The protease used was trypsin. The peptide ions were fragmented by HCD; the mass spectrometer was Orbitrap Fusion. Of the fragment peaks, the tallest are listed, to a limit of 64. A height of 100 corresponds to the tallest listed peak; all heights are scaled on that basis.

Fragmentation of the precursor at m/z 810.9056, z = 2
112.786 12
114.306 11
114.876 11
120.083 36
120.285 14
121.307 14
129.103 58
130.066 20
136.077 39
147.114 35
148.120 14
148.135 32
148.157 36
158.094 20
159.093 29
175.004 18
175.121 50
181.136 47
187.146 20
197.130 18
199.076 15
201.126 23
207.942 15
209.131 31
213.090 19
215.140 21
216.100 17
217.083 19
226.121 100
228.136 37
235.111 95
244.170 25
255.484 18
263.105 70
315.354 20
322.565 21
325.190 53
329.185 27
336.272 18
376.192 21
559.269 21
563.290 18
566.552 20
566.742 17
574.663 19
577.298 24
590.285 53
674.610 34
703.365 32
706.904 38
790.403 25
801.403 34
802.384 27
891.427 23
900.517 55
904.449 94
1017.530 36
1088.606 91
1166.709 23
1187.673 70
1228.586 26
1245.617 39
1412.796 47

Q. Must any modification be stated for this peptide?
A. The answer is no.

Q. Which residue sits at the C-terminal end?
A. Lysine (K)

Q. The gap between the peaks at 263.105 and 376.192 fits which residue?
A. The spacing of 113.087 matches leucine or isoleucine (L/I), whose residue mass is 113.084.

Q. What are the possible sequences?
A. DFINNLNSINEAEK
Match confidence: high
Close rivals: none

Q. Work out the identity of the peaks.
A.
ion	m/z
a(2)	235.111
y(8)	904.449
b(2)	263.105
y(1)-18	129.103
y(5)	590.285
y(11)	1245.617
imm(F)	120.083
y(9)	1017.530
y(1)	147.114
y(6)	703.365
precursor-17(2+)	802.384
y(3)-18	329.185
y(11)-17	1228.586
y(7)	790.403
b(3)	376.192